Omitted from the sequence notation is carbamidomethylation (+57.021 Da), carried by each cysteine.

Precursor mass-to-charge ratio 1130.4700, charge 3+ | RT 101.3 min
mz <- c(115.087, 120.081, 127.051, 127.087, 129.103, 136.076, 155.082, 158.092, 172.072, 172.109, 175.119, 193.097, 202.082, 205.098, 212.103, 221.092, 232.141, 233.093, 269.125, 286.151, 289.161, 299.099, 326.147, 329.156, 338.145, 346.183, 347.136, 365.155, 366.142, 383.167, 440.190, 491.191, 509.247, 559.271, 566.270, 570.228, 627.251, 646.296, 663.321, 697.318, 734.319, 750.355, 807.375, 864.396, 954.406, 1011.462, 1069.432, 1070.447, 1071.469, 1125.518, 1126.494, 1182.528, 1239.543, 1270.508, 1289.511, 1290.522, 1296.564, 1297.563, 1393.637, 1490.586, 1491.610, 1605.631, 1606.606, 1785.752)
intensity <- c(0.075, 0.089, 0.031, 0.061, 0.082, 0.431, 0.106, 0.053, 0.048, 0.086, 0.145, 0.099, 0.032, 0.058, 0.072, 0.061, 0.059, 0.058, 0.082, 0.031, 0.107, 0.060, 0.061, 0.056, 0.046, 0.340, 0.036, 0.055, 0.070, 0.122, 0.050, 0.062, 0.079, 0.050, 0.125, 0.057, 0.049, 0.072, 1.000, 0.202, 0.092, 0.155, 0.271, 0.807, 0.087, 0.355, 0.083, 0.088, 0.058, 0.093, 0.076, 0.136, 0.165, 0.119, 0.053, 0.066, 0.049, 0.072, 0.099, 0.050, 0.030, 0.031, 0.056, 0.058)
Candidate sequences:
- GGSDGYGSGRGFGDGYN[Deamidated]GYGGGPGGGNFGGSPGYGGGR (0.95)
Calculated mass: 3388.3790 Da
Intensity explained: 79%
Cleavages seen: 20 of 37
Species: Homo sapiens
Neutral mass: 3388.388 Da
Ions assigned:
175.119  y1
232.141  y2
289.161  y3
346.183  y4
509.247  y5
566.270  y6
663.321  y7
750.355  y8
807.375  y9
864.396  y10
1011.462  y11
1125.518  y12
1182.528  y13
1239.543  y14
1296.564  y15
1393.637  y16
697.318  y16^2
202.082  b3
1270.508  b14
1490.586  b16
1605.631  b17
158.092  y1-NH3
329.156  y4-NH3
646.296  y7-NH3
299.099  b4-H2O
627.251  b14-NH3^2
127.087  int GP-CO
155.082  int GP
172.072  int GN
193.097  int GY-CO
205.098  int GF
212.103  int GGP
221.092  int GY
269.125  int GGGP
383.167  int PGGGN
120.081  immonium F
136.076  immonium Y
1297.563  y15 iso1

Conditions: Sample origin: Homo sapiens. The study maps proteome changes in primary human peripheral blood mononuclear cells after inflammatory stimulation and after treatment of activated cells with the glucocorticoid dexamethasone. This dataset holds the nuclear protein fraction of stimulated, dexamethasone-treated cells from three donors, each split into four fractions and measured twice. Experimental condition: material: peripheral blood mononuclear cells; treatment: inflammatory stimulation plus dexamethasone; extract: nuclear proteins; method: Q Exactive LC-MS/MS. Peptides were produced with trypsin as the protease. The technique used to fragment the peptides was HCD.